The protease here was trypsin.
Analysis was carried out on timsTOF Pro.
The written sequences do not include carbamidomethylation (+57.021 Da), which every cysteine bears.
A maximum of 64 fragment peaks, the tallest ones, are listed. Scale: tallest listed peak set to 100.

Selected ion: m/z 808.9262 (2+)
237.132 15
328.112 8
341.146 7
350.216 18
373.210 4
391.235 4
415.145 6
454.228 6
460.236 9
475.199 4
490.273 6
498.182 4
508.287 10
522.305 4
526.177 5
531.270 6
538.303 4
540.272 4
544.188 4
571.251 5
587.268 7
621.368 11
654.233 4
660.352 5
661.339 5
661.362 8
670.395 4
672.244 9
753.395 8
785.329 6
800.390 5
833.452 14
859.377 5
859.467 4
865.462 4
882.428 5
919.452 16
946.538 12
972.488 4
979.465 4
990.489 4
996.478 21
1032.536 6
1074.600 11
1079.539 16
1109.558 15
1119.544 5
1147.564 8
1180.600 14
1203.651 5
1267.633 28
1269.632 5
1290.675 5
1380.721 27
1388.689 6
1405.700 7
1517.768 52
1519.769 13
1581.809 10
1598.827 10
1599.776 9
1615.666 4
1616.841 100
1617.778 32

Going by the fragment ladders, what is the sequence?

The precursor m/z of 808.9262 at charge 2+ translates to a neutral mass of 1615.838 Da.

Here is the y series, read from the C-terminus and starting from water plus a proton (19.018):
y 391.235: +372.217 = an unread stretch
y 538.303: +147.068 = F
y 753.395: +215.092 = possibly N + T, or Q + S
y 882.428: +129.033 = E
y 996.478: +114.050 = N
y 1109.558: +113.080 = L/I
y 1180.600: +71.042 = A
y 1267.633: +87.033 = S
y 1380.721: +113.088 = L/I
y 1517.768: +137.047 = H
From the last y ion to the whole peptide (MH+): 99.08 = V

Reading from the N-terminal end, the b series starts at a proton (1.007):
b2 237.132: +236.125 = possibly H + V
b3 350.216: +113.084 = L/I
b5 508.287: +158.071 = possibly A + S, or G + T
b6 621.368: +113.081 = L/I
b 1079.539: +458.171 = an unread stretch

The steps fix VHLSALNE[gap 215.092]F[gap 372.217], where a mass stands for residues that they leave open. Leu and Ile weigh the same, so both are written L.

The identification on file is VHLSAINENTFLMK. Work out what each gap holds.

215.092: NT, 215.091 by calculation
372.217: LMK, 372.220 by calculation
Total: 1615.839 Da calculated, 1615.838 Da from the precursor.

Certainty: confident
Peak identities: [(1616.841, "parent"), (1517.768, "y13"), (1267.633, "y11"), (1380.721, "y12"), (996.478, "y8"), (350.216, "b3"), (1079.539, "b10"), (237.132, "b2"), (1109.558, "y9"), (1180.600, "y10"), (621.368, "b6"), (508.287, "b5"), (753.395, "y6"), (531.270, "b10-H2O²⁺"), (490.273, "b5-H2O"), (661.339, "b12-H2O²⁺"), (882.428, "y7"), (540.272, "b10²⁺"), (538.303, "y4"), (979.465, "y8-NH3"), (391.235, "y3")]
Further peaks fit a co-eluting peptide: AGETLDICVTVSPEK [z=2] - y4 460.236, b6 587.268, y6 660.352, y8 919.452, y9 1032.536, y10 1147.564